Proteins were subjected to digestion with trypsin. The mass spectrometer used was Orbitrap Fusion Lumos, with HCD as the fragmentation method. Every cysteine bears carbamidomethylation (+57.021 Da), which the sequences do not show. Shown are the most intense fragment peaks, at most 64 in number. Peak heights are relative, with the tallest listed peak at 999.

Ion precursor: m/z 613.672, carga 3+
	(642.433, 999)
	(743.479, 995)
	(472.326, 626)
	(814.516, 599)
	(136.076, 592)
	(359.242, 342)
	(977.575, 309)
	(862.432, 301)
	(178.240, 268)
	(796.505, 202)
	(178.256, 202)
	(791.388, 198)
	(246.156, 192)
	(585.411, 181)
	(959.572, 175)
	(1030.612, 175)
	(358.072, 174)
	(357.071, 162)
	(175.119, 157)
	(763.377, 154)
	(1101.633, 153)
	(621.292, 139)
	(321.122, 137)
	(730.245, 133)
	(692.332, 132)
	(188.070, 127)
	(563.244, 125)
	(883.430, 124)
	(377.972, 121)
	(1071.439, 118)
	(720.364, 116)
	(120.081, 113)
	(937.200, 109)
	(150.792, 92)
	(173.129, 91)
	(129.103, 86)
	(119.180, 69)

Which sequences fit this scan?
VGLTN[Deamidated]YAAAYATGLLLAR (prob. 0.90)

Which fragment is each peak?
129.10 (a2); 136.08 (Imm-Y); 175.12 (y1); 246.16 (y2); 359.24 (y3); 472.33 (y4); 585.41 (y5); 642.43 (y6); 720.36 (b7); 743.48 (y7); 791.39 (b8); 796.51 (y8-H2O); 814.52 (y8); 862.43 (b9); 959.57 (y9-H2O); 977.58 (y9); 1030.61 (y10-H2O); 1101.63 (y11-H2O)

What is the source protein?
Large ribosomal subunit protein uL18 (rpl-5, P49405), residues 90 to 107.

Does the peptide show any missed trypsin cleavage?
None present.

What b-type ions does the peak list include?
b7, b8 and b9.